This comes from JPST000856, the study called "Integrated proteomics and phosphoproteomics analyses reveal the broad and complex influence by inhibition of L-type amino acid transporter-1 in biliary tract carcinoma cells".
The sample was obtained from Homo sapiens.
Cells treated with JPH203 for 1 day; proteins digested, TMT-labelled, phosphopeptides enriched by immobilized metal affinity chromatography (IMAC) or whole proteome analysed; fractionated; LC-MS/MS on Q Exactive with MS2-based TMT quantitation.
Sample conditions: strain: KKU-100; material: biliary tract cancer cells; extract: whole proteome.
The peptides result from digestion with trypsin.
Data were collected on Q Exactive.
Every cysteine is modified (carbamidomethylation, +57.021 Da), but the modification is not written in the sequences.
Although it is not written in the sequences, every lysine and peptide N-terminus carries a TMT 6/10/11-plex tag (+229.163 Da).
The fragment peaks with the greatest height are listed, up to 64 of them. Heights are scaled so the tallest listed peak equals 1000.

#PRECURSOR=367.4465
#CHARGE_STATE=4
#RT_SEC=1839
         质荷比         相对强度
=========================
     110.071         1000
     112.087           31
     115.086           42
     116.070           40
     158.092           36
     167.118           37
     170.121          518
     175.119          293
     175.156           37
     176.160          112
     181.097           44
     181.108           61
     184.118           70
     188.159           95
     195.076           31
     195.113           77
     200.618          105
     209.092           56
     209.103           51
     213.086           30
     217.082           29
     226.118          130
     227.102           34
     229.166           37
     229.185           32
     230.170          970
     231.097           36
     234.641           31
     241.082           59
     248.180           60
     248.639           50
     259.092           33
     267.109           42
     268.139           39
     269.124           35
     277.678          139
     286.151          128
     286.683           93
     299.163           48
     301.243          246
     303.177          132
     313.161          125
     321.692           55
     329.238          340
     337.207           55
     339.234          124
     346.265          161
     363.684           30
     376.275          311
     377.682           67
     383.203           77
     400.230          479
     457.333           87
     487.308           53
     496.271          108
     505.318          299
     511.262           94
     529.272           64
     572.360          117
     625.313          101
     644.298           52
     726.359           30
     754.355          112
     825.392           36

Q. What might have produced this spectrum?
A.
- HEEEAHEK (secure, 99%)

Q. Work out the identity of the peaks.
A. 110.071 is imm. H, 184.118 is b1++, 230.170 is cleaved tag, 248.639 is b2++, 313.161 is b3++, 321.692 is y3++, 339.234 is a1, 376.275 is y1, 377.682 is b4++, 487.308 is y2-H2O, 496.271 is b2, 505.318 is y2, 625.313 is b3, 726.359 is a4, 754.355 is b4, 825.392 is b5